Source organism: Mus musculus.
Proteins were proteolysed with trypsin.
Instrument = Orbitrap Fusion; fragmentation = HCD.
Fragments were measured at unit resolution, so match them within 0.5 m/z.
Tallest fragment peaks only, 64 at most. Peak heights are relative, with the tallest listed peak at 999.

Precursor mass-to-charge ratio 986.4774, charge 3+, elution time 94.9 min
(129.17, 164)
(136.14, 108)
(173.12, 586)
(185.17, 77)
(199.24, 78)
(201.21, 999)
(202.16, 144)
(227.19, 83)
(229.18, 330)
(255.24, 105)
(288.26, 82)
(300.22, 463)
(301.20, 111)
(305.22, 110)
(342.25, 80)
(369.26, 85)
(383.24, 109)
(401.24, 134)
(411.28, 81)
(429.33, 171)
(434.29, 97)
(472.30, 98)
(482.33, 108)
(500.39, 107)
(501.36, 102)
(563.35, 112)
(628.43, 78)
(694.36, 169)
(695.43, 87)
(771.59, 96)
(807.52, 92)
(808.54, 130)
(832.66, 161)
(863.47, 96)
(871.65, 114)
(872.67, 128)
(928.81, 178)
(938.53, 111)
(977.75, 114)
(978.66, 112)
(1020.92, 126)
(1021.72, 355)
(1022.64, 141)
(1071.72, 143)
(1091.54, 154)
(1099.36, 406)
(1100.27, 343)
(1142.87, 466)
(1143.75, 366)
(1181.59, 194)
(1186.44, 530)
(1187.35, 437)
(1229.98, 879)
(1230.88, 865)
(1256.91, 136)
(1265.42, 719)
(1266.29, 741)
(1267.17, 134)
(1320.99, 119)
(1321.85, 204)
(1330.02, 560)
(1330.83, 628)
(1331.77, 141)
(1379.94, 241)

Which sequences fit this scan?
#1 SLVEASSSGVSVLSLCEKGDAMIMEETGK (secure, 99%)

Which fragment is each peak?
129.17	y1-H2O
173.12	a2
201.21	b2
288.26	y3-NH3
300.22	b3
305.22	y3
411.28	b4-H2O
429.33	b4
434.29	y4
472.30	a5
482.33	b5-H2O
500.39	b5
563.35	y5
694.36	y6
695.43	y6 M+1
771.59	y14^2+
807.52	y7
871.65	y16^2+
938.53	y8
977.75	y18^2+
1020.92	y19^2+
1099.36	y21^2+
1142.87	y22^2+
1181.59	y11
1186.44	y23^2+
1229.98	y24^2+
1265.42	y25^2+
1330.02	y26^2+

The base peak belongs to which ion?
mz=201.21; ion=b2; description=the first 2 residues (SL), charge 1+

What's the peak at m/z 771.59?
Peak at m/z 771.59, assigned y14^2+: the last 14 residues (CEKGDAMIMEETGK), charge 2+.

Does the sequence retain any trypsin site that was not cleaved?
Cleavage was missed after K18, for a total of 1.